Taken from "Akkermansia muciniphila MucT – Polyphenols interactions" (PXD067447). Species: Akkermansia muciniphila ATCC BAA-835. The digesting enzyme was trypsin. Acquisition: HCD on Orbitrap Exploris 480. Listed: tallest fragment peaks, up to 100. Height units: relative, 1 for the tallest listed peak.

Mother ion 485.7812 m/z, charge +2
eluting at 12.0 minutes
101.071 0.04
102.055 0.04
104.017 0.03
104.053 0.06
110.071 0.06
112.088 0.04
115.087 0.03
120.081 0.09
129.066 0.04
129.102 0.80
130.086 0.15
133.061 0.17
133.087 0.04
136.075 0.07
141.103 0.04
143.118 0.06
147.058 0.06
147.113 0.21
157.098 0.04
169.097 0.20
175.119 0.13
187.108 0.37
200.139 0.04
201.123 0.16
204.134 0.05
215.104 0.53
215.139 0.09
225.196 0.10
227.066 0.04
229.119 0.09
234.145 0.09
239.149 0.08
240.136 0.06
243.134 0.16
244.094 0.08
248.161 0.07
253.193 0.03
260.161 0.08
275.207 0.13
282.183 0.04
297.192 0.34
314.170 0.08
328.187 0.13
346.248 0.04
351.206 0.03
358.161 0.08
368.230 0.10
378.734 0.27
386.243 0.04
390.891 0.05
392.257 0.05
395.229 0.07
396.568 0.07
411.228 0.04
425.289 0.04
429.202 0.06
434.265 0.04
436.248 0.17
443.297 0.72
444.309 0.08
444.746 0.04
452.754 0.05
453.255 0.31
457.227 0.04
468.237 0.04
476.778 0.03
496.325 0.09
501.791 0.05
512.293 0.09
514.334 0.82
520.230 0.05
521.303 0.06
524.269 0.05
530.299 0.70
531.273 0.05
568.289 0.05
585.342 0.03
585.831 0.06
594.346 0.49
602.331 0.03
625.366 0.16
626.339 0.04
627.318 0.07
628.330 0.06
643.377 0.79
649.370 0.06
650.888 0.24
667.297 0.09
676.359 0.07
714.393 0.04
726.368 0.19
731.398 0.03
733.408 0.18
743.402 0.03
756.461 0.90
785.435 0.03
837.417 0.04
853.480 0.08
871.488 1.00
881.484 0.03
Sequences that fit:
#1 VDLEAPAKK, probability 99%
Chemical formula: C43H75N11O14 | Calculated monoisotopic mass: 969.5495 Da | Precursor error: -1.7 ppm | Intensity explained: 61% | Precursor neutral mass: 969.548 Da | Peptide ends: one end was not made by the enzyme | Stretches of unproven order: none
Labelled peaks:
871.488 y8
756.461 y7
514.334 y5
129.102 y1-H2O
643.377 y6
443.297 y4
215.104 b2
187.108 a2
297.192 internal PAK
378.734 y7²⁺
147.113 y1
169.097 internal AP
436.248 y8²⁺
243.134 internal LE
625.366 y6-H2O
201.123 internal DL-CO
130.086 y1-NH3
275.207 y2
328.187 b3
368.230 internal APAK
229.119 internal DL
215.139 internal LE-CO
314.170 internal LEA
853.480 y8-H2O
358.161 internal DLE
240.136 internal APA
200.139 internal AK
457.227 b4
346.248 y3
425.289 y4-H2O
102.055 imm. E
141.103 internal AP-CO
476.778 precursor-H2O²⁺